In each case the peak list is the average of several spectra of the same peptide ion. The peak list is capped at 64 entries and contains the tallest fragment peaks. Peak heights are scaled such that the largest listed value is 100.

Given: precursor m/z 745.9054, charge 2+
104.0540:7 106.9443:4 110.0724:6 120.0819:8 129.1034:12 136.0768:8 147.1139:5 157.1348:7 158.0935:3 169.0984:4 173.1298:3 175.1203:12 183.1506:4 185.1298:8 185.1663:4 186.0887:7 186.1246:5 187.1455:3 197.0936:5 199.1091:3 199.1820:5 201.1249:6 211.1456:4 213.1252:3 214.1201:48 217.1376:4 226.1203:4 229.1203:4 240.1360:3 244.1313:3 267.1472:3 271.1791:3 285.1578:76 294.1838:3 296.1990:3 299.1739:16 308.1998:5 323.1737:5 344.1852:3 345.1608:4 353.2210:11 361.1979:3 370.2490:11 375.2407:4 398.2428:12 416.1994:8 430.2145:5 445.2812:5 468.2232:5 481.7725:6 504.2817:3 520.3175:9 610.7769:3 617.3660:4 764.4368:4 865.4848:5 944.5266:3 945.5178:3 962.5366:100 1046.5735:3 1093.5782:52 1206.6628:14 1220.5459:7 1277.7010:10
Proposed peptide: VNAIMPTFIETVR
Confidence in the match: confident
Modifications: none
Molecular formula: C67H111N17O19S
Share of listed intensity explained: 74%
Residues the ladder does not order: V1-N2, T11-V12
Ions assigned: y1+ (175.1203); y3+ (375.2407); y4+ (504.2817); y5+ (617.3660); y6+ (764.4368); y7+ (865.4848); y8+ (962.5366); y8++ (481.7725); y9+ (1093.5782); y10+ (1206.6628); y11+ (1277.7010); b2+ (214.1201); b3+ (285.1578); b4+ (398.2428); y1-NH3+ (158.0935); y8-H2O+ (944.5266); y8-NH3+ (945.5178); b2-NH3+ (197.0936); b3-H2O+ (267.1472); a2+ (186.1246); a4+ (370.2490); AI-CO internal (157.1348); TV-CO internal (173.1298); AI internal (185.1298); NA internal (186.0887); PT internal (199.1091); TV internal (201.1249); NAI internal (299.1739); IET internal (344.1852); NAIM internal (430.2145); M immonium (104.0540); F immonium (120.0819)

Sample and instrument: Sample organism: Escherichia coli. The technique used to fragment the peptides was HCD.